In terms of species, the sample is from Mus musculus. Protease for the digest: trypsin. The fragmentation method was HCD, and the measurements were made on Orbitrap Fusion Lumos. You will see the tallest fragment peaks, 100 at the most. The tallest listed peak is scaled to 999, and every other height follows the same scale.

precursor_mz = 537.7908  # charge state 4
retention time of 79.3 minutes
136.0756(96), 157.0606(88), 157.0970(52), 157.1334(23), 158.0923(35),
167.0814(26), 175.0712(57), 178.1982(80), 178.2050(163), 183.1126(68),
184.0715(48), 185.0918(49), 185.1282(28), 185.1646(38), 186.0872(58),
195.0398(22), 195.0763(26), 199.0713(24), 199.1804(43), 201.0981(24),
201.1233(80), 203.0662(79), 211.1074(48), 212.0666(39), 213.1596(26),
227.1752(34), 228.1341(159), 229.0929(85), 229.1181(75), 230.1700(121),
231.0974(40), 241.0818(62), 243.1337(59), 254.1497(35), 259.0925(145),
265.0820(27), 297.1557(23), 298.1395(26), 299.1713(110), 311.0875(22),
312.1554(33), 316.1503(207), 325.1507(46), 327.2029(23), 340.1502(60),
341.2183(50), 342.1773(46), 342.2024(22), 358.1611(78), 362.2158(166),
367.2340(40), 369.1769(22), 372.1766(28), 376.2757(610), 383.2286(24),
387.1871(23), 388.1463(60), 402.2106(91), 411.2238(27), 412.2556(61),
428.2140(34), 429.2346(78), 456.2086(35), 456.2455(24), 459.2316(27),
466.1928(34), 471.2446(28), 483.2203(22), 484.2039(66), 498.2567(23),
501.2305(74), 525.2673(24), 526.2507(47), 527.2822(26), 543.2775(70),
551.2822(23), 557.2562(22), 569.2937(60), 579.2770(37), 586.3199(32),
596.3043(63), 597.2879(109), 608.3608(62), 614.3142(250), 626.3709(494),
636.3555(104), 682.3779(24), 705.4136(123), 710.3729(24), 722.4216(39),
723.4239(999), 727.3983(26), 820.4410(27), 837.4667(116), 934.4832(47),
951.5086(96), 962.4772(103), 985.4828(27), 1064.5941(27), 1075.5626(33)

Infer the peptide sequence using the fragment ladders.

The precursor ion (m/z 537.7908, charge 4+) has a neutral mass of 2147.134 Da.

y series, reading in from the C-terminus, initial value water plus a proton (19.018):
y1 376.2757: +357.2579 = K(+229.16)
y3 626.3709: +250.0952 = possibly S + Y
y4 723.4239: +97.0530 = P
y5 837.4667: +114.0428 = N
y6 951.5086: +114.0419 = N
y7 1064.5941: +113.0855 = L/I
Spacing between the final y ion and MH+: 1083.55 = a gap of unknown composition

With a proton (1.007) as the starting point, the b ladder from the N-terminus reads:
b2 203.0662: +202.0589 = possibly A + M, or D + S
b3 316.1503: +113.0841 = L/I
b4 429.2346: +113.0843 = L/I
b5 543.2775: +114.0429 = N
b6 614.3142: +71.0367 = A
b7 727.3983: +113.0841 = L/I
b9 985.4828: +258.0845 = maybe E + E

Across the two ladders, b 985.4828 to the complement of y 1064.5941: 99.07 = V

These singly charged ions give only part of the sequence: {202.0589}LLNAL{258.0845}VLNNP{250.0952}K(+229.16). L stands for leucine or isoleucine, which have the same mass.

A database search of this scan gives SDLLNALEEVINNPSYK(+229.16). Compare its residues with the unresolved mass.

202.0589 Da is SD, whose residues add up to 202.059.
258.0845 Da is EE, whose residues add up to 258.085.
250.0952 Da is SY, whose residues add up to 250.095.
Whole peptide: calculated 2147.131 Da, measured 2147.134.

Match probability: 99%
Labelled peaks: 136.08 (immonium Y); 157.10 (int(PS-28)); 157.13 (int(AL-28)); 158.09 (int(NA-28)); 167.08 (int(PS-18)); 175.07 (a2); 185.09 (int(PS)); 185.13 (int(AL)); 185.16 (int(VI-28)); 186.09 (int(NA)); 199.18 (int(LL-28)); 201.10 (int(NN-28)); 201.12 (int(DL-28)); 203.07 (b2); 213.16 (int(VI)); 227.18 (int(LL)); 228.13 (int(LN)); 229.09 (int(NN)); 229.12 (int(DL)); 230.17 (cleaved tag); 231.10 (int(EE-28)); 241.08 (int(EE-18)); 243.13 (int(LE)); 259.09 (int(EE)); 298.14 (b3-18); 299.17 (int(LNA)); 316.15 (b3); 327.20 (int(VIN)); 340.15 (int(EEV-18)); 341.22 (int(LLN)); 342.18 (int(INN)); 342.20 (int(DLL)); 358.16 (int(EEV)); 362.22 (y4^2); 372.18 (int(LEE)); 376.28 (y1); 411.22 (b4-18); 412.26 (int(LLNA)); 428.21 (int(NALE)); 429.23 (b4); 456.25 (int(DLLN)); 471.24 (int(LEEV)); 525.27 (b5-18); 526.25 (b5-17); 543.28 (b5); 586.32 (a6); 596.30 (b6-18); 597.29 (b6-17); 608.36 (y3-18); 614.31 (b6); 626.37 (y3); 705.41 (y4-18); 710.37 (b7-17); 723.42 (y4); 727.40 (b7); 820.44 (y5-17); 837.47 (y5); 934.48 (y6-17); 951.51 (y6); 985.48 (b9); 1064.59 (y7)